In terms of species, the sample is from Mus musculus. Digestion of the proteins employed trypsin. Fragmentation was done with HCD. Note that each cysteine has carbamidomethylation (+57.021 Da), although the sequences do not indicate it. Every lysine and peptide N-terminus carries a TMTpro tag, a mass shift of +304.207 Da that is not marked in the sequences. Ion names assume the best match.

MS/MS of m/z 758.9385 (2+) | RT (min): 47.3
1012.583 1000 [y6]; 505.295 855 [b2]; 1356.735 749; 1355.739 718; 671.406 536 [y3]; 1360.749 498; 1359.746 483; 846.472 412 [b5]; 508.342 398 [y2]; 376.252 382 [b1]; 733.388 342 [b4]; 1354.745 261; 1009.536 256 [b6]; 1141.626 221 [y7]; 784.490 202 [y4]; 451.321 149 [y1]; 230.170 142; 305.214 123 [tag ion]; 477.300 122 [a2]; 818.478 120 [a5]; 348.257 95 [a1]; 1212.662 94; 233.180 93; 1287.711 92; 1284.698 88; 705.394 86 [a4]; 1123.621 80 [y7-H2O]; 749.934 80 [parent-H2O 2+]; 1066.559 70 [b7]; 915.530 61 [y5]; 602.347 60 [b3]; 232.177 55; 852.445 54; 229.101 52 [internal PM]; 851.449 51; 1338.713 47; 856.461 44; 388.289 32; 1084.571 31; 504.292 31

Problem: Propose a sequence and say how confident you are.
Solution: AEPMIYGK
Estimated probability: 99%

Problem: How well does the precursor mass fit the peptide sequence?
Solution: Referenced to the computed m/z of 758.9381, the error is +0.5 ppm.

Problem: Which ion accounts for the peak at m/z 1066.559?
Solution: The ion b7 gives the peak at m/z 1066.559; it corresponds to the first 7 residues (AEPMIYG), charge 1+.